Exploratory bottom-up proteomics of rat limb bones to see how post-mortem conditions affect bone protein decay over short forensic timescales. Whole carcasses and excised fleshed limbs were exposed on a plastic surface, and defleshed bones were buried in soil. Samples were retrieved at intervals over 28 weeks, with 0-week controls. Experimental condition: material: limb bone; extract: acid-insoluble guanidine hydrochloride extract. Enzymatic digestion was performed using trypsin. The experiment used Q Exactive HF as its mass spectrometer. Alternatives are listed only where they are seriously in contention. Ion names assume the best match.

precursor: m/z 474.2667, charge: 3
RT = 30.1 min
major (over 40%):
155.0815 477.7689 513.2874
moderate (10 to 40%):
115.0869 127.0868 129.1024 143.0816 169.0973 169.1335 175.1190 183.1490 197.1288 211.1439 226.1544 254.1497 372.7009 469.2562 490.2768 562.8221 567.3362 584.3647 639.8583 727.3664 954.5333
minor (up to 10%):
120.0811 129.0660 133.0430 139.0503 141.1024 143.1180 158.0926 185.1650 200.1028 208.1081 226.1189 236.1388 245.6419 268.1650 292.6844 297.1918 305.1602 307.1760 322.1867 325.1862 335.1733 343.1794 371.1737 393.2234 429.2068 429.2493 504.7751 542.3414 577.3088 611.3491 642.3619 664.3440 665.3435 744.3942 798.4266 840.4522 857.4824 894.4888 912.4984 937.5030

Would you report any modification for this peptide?
Yes, the following: carbamidomethylation on C9.

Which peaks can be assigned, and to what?
a2: 115.0869
internal GP-CO: 127.0868
internal AG: 129.0660
immonium C(cam): 133.0430
internal AP-CO: 141.1024
b2: 143.0816
internal GP: 155.0815
y1-NH3: 158.0926
internal AP: 169.0973
internal PV-CO: 169.1335
y1: 175.1190
internal PL-CO: 183.1490
internal PV: 197.1288
b3: 200.1028
internal PL: 211.1439
internal AGP: 226.1189
internal GPV: 254.1497
internal PVA: 268.1650
y5++: 292.6844
internal AGPV: 325.1862
internal PLC(+57.02): 371.1737
y6++: 372.7009
y8-NH3++: 469.2562
y8++: 477.7689
y9-NH3++: 504.7751
y9++: 513.2874
y10++: 562.8221
y5-NH3: 567.3362
y5: 584.3647
y11++: 611.3491
y12++: 639.8583
y6-NH3: 727.3664
y6: 744.3942
y7-NH3: 840.4522
y7: 857.4824
y8-NH3: 937.5030
y8: 954.5333

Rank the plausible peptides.
AAGPVAPLC(+57.02)PGRVR [very strong, 99%]

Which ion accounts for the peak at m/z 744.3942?
That's y6 at m/z 744.3942, in other words the last 6 residues (CPGRVR), charge 1+.

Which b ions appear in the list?
b2 and b3.